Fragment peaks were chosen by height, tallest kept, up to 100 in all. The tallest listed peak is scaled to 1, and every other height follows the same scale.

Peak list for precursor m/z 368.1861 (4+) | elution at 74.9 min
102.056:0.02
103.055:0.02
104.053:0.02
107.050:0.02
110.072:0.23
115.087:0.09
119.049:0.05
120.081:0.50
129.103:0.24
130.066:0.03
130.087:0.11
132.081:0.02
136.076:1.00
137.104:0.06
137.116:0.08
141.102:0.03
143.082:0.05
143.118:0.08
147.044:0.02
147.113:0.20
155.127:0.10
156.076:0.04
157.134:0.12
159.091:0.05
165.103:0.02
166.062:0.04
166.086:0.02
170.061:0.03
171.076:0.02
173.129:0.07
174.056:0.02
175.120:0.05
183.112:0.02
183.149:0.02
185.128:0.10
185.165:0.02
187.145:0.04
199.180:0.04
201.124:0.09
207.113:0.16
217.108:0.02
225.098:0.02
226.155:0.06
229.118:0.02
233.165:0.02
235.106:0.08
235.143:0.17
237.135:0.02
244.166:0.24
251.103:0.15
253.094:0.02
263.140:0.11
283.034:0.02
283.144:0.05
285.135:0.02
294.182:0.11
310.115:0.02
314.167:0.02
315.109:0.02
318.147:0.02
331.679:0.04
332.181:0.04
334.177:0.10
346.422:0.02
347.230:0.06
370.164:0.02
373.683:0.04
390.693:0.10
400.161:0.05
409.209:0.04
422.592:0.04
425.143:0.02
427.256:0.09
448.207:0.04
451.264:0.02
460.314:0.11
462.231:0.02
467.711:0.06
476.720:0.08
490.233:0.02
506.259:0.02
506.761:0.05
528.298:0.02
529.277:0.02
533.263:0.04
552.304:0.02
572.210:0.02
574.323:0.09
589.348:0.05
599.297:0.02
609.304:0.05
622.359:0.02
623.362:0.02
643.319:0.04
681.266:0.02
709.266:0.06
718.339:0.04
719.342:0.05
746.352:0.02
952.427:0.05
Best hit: VYAALGN[Deamidated]HDFHPK
Confidence: confident
Theoretical neutral mass: 1468.7099 Da
Share of listed intensity explained: 57%
Bond coverage: 10 of 12
Protein match: Acid sphingomyelinase-like phosphodiesterase 3b (SMPDL3B, Q92485)
Location: 128-140
Order taken from the database: V1-Y2, F10-H11
Annotation:
imm. H 110.072
int. AA-28 115.087
imm. F 120.081
y1-18 129.103
y1-17 130.087
imm. Y 136.076
int. AA 143.082
y1 147.113
int. AL-28 157.134
int. AL 185.128
int. N[Deamidated]H-28 225.098
y2-18 226.155
a2 235.143
y2 244.166
int. N[Deamidated]H 253.094
b2 263.140
int. FH 285.135
int. GN[Deamidated]H 310.115
y8^3+ 318.147
b3 334.177
y6^2+ 390.693
int. HDF 400.161
int. GN[Deamidated]HD 425.143
y7^2+ 448.207
y8-18^2+ 467.711
y8^2+ 476.720
y4 528.298
y9^2+ 533.263
y5 643.319
y8 952.427

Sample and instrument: The sample was prepared from Homo sapiens. Sample conditions: material: prostate tissue (FFPE radical prostatectomy); extract: whole cell protein extract, SAX fractionated; method: Super-SILAC spike-in reference, Q Exactive. The protease here was trypsin. Fragmentation type: HCD.